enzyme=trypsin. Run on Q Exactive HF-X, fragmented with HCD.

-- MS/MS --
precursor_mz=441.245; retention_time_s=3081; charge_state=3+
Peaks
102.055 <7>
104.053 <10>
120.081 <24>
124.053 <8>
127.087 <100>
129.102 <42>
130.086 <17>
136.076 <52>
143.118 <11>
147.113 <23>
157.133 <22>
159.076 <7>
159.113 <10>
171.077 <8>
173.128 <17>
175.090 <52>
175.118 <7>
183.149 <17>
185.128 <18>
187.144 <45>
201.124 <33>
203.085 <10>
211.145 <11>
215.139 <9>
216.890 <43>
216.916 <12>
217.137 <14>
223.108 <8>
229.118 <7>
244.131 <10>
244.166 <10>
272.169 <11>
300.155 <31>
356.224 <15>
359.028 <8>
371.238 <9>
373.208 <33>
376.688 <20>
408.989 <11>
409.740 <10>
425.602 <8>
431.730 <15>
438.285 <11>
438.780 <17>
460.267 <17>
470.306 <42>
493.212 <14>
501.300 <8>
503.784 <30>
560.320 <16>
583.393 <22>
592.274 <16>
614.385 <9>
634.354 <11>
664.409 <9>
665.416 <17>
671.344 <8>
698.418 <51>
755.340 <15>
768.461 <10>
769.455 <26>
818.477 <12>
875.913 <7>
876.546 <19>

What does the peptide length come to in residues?
Residue count: 12.

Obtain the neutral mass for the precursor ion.
1320.713 Da, i.e. (m/z − 1.00728) × 3.

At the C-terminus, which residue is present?
It is lysine (K).

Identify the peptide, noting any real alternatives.
AMLSTGFKIPEK (99%)

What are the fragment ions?
175.090 -> a2; 129.102 -> y1-H2O; 373.208 -> y3; 503.784 -> y9++; 120.081 -> imm(F); 147.113 -> y1; 130.086 -> y1-NH3; 460.267 -> y8++; 560.320 -> y10++; 818.477 -> y7; 203.085 -> b2; 104.053 -> imm(M); 409.740 -> y7++; 614.385 -> y5; 102.055 -> imm(E)

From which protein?
Multifunctional protein CAD (Cad, B2RQC6), residues 1302 to 1313.

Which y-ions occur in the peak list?
y1, y3, y5, y7, y8, y9 and y10.